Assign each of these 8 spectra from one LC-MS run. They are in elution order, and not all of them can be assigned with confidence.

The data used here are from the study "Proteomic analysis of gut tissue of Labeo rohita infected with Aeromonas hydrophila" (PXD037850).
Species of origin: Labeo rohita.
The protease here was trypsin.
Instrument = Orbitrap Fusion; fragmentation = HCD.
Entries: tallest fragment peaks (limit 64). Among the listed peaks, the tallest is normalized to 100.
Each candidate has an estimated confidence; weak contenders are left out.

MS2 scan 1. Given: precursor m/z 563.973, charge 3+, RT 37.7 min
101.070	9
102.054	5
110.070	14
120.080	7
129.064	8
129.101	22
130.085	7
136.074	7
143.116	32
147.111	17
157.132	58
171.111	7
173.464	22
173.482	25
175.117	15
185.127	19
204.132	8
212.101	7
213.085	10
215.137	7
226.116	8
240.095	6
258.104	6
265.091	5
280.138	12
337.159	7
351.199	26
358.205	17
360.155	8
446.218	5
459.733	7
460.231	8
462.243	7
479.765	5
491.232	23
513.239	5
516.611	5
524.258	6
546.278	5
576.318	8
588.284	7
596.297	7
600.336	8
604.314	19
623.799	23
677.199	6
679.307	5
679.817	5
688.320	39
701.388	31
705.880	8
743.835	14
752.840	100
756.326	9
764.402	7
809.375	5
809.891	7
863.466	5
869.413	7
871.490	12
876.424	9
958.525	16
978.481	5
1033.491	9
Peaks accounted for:
y1 +K: 147.111
y3 +PN: 358.205
y5 +NK: 600.336
y6 +T: 701.388
y6^2: 351.199
y8 +GI: 871.490
y9 +S: 958.525
y9^2: 479.765
y14^2: 705.880
y15^3 +H: 516.611
b2 +[Carbamyl]-VH: 280.138
b3 +G: 337.159
b5 +PG: 491.232
b6 +L: 604.314
b9 +QSG: 876.424
y1-18: 129.101
y1-17: 130.085
a6: 576.318
internal-GPG: 212.101
imm(Q): 101.070
imm(H): 110.070
Top hit: [Carbamyl]-VHGPGLQSGITNKPNK
Estimated confidence: 90%
Not ruled out: none in contention
Theoretical neutral mass: 1688.8958 Da
Order taken from the database: P4-G5, N12-K13, P14-N15

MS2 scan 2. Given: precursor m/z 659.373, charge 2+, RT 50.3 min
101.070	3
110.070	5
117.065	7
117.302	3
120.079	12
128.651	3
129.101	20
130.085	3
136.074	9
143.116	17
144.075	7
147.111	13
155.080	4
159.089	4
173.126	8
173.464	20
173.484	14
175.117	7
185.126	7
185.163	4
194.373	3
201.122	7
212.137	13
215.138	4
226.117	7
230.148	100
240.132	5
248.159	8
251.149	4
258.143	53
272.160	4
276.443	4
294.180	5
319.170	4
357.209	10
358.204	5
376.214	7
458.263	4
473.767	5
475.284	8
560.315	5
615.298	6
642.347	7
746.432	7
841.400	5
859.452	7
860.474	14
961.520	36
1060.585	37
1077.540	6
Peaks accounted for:
y1 +K: 147.111
y2 +T: 248.159
y3 +Q: 376.214
y4 +V: 475.284
y7 +GTL: 746.432
y8 +N: 860.474
y9 +T: 961.520
y10 +V: 1060.585
b2 +[Carbamidomethyl]-SL: 258.143
b3 +V: 357.209
b4 +T: 458.263
y1-18: 129.101
y1-17: 130.085
y3-18: 358.204
b2-18: 240.132
a1: 117.065
a2: 230.148
internal-VT-28: 173.126
internal-VT: 201.122
internal-TL: 215.138
internal-GTL: 272.160
imm(Q): 101.070
Top hit: [Carbamidomethyl]-SLVTNGTLVQTK
Estimated confidence: 65%
Not ruled out: none in contention

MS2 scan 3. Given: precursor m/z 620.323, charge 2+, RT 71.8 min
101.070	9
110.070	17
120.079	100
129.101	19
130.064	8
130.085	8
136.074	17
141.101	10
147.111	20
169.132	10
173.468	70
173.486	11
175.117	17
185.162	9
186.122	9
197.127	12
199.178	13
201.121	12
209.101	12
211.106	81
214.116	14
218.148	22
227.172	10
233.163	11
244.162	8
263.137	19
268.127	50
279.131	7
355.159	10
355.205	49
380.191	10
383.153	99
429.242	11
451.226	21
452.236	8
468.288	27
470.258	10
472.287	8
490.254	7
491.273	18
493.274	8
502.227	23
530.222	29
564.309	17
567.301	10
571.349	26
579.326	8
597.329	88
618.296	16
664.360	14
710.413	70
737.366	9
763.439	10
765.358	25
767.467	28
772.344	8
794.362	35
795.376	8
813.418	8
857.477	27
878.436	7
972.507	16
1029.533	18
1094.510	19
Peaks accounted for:
y1 +K: 147.111
y2 +A: 218.148
y3 +H: 355.205
y4 +I: 468.288
y5 +E: 597.329
y6 +I: 710.413
y7 +F: 857.477
y7^2: 429.242
y8 +D: 972.507
y9 +G: 1029.533
b2 +IN[Ammonia-loss]: 211.106
b3 +G: 268.127
b4 +D: 383.153
b5 +F: 530.222
b7 +IE: 772.344
y1-18: 129.101
y1-17: 130.085
y2-17: 201.121
a4: 355.159
a5: 502.227
internal-HA: 209.101
internal-EIH: 380.191
internal-EIHA: 451.226
internal-IEIH: 493.274
imm(H): 110.070
imm(F): 120.079
Top hit: IN[Ammonia-loss]GDFIEIHAK
Estimated confidence: 75%
Not ruled out: none in contention

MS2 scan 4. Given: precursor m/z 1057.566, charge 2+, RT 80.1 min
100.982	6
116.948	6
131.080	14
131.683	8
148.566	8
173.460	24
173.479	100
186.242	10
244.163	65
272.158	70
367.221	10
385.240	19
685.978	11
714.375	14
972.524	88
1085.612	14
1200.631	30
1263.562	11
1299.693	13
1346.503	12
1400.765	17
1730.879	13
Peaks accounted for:
y9: 972.524
y10 +I: 1085.612
y11 +D: 1200.631
y12 +V: 1299.693
y13 +T: 1400.765
b2 +[Carbamidomethyl]-TI: 272.158
b3 +L: 385.240
b6 +SNQ: 714.375
a1: 131.080
a2: 244.163
Top hit: [Carbamidomethyl]-TILSNQTVDIPSNVEVSLK
Estimated confidence: 35%
Not ruled out: none in contention

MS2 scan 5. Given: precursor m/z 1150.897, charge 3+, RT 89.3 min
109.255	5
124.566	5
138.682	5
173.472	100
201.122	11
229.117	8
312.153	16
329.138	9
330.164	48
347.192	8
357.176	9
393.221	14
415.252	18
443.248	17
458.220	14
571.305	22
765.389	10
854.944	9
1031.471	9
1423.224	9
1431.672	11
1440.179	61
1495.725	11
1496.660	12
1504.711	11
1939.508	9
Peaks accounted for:
y3 +AFR: 393.221
y7: 765.389
y26^2: 1440.179
b3 +LTD: 330.164
b4 +L: 443.248
b5 +Q: 571.305
y26-17^2: 1431.672
b3-18: 312.153
a4: 415.252
internal-VT: 201.122
internal-DL: 229.117
internal-DLQ: 357.176
internal-TDLQ: 458.220
Top hit: LTDLQPDTEYLVTLHSEQGNTLSEGVTDAFR picked at isotope +1
Estimated confidence: 60%
Not ruled out: none in contention

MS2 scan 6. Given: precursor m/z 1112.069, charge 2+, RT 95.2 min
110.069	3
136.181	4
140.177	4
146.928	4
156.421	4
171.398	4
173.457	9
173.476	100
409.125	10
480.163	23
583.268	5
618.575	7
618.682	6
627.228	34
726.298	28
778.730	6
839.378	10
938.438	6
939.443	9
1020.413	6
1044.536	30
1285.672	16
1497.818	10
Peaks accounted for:
y9: 1044.536
y12 +GAI: 1285.672
y14 +LV: 1497.818
b3 +C[Carbamidomethyl]HQ[Ammonia-loss]: 409.125
b4 +A: 480.163
b5 +F: 627.228
b6 +V: 726.298
b7 +L: 839.378
b8 +V: 938.438
imm(H): 110.069
Top hit: C[Carbamidomethyl]HQ[Ammonia-loss]AFVLVGAIPSSNNWIVK
Estimated confidence: 40%
Not ruled out: none in contention

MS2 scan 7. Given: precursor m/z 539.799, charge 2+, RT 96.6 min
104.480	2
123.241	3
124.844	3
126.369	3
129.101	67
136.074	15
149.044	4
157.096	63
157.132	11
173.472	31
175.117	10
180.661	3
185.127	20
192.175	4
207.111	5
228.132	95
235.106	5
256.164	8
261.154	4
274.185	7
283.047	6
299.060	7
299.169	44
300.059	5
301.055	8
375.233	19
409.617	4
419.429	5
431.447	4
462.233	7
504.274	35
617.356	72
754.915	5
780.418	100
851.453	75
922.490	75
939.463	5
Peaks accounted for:
y1 +R: 175.117
y2 +V: 274.185
y3 +T: 375.233
y4 +E: 504.274
y5 +L: 617.356
y6 +Y: 780.418
y7 +A: 851.453
y8 +A: 922.490
b1 +[Carbamyl]-L: 157.096
b2 +A: 228.132
b3 +A: 299.169
b4 +Y: 462.233
a1: 129.101
internal-AY-28: 207.111
internal-AY: 235.106
imm(Y): 136.074
Top hit: [Carbamyl]-LAAYLETVR
Estimated confidence: 90%
Not ruled out: none in contention
Theoretical neutral mass: 1077.5819 Da
Order taken from the database: none

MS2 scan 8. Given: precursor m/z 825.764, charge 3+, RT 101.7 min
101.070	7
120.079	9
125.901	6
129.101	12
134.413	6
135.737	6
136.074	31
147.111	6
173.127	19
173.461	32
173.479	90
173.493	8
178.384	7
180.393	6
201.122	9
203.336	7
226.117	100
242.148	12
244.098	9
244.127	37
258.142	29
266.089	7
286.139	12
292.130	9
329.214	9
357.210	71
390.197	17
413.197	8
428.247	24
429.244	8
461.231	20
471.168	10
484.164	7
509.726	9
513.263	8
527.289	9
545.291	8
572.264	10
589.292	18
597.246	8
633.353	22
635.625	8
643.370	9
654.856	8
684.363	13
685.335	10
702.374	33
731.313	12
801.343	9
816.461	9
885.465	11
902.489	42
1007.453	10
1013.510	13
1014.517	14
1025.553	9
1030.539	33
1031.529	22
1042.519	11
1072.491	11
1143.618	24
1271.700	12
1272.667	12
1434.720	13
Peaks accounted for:
y1 +K: 147.111
y3 +NE: 390.197
y4 +A: 461.231
y5 +Q: 589.292
y6 +L: 702.374
y8 +SI: 902.489
y9 +Q: 1030.539
y10 +L: 1143.618
y11 +Q: 1271.700
y12 +Y: 1434.720
b2 +[Carbamyl]-SI: 244.127
b3 +L: 357.210
b4 +A: 428.247
b6 +QE: 685.335
y1-18: 129.101
y2-18: 258.142
y5-17: 572.264
y5-18^2: 286.139
y6-18: 684.363
y8-17: 885.465
y9-17: 1013.510
b2-18: 226.117
a3: 329.214
internal-SI-28: 173.127
internal-SI: 201.122
internal-QL: 242.148
internal-YQ: 292.130
imm(Q): 101.070
imm(Y): 136.074
y9-17 13C: 1014.517
Top hit: [Carbamyl]-SILAQEDQLYQLQSILQANEK
Estimated confidence: 90%
Not ruled out: none in contention
Theoretical neutral mass: 2474.2653 Da
Order taken from the database: S1-I2, Q5-E6, D7-L9, S14-I15, N19-E20